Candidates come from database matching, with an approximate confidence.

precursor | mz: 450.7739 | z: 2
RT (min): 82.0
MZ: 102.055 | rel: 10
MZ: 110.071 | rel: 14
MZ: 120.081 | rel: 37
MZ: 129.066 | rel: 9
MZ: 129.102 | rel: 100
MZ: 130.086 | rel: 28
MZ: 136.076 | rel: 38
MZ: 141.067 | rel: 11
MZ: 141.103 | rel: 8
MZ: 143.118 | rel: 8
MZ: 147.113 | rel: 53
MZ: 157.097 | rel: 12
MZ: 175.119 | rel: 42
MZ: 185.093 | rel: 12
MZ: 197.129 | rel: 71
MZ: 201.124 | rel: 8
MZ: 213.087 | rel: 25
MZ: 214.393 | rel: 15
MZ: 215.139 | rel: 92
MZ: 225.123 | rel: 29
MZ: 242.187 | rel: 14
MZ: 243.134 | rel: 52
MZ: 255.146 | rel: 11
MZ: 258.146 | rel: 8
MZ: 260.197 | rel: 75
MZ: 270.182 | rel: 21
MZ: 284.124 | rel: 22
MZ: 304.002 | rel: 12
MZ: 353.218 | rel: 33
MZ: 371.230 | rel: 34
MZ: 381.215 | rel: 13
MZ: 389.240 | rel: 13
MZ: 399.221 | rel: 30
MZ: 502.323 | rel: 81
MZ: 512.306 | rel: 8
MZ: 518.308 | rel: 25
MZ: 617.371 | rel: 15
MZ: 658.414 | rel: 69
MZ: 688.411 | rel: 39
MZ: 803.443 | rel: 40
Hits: {"ELGVLEIK": 0.99}
Mods: none
Elemental formula: C41H73N9O13
Calculated monoisotopic mass: 899.5328 Da
Intensity explained: 59%
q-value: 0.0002
Explained peaks: 102.055 is a1 | 129.102 is y1-H2O | 130.086 is y1-NH3 | 147.113 is y1 | 157.097 is internal-GV | 215.139 is a2 | 225.123 is b2-H2O | 242.187 is y2-H2O | 243.134 is b2 | 260.197 is y2 | 270.182 is internal-LGV | 371.230 is y3-H2O | 381.215 is b4-H2O | 389.240 is y3 | 399.221 is b4 | 502.323 is y4 | 512.306 is b5 | 658.414 is y6

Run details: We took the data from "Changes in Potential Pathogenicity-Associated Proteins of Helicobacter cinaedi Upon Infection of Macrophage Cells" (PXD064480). Species: Helicobacter cinaedi CCUG 18818 = ATCC BAA-847. Recorded for this sample: strain: ATCC BAA-847. Digest: trypsin. Spectrometer: Q Exactive HF.